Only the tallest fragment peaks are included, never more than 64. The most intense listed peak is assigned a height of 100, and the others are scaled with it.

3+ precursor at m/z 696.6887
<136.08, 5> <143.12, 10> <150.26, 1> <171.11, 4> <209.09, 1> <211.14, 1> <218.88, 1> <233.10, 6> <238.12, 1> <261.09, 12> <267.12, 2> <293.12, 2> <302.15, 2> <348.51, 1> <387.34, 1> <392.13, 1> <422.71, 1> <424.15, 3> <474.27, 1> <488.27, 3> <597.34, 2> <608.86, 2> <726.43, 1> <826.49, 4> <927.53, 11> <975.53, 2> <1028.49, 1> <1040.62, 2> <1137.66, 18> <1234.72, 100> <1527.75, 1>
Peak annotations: y7 at 826.49 | y8 at 927.53 | y9 at 1040.62 | y10 at 1137.66 | y11 at 1234.72 | b2 at 171.11 | b3 at 302.15 | y11-H2O 2+ at 608.86 | a2 at 143.12 | int(PL) at 211.14 | int(ME-CO) at 233.10 | int(ME) at 261.09 | int(YE) at 293.12 | int(MEM) at 392.13 | int(EMY) at 424.15 | immonium Y at 136.08
Shortlist:
- GIMEMYEPPLTTINTHLK: strong, 90%
PTMs: none
Calculated monoisotopic mass: 2087.0431 Da
Mass error: +0.5 ppm
Cleavages seen: 7 of 17
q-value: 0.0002
Order taken from the database: G1-I2, E4-E7, T12-K18

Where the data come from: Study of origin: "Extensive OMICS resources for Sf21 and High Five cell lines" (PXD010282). Species in the dataset: Spodoptera frugiperda and Trichoplusia ni. Sample conditions: strain: High Five; material: cells; extract: tryptic peptides, high pH reversed-phase prefractionated; method: MaxQuant Andromeda peak list, HCD FTMS. The peptides result from digestion with trypsin. Processing: isotope clusters collapsed and converted to charge 1; other peaks left as measured.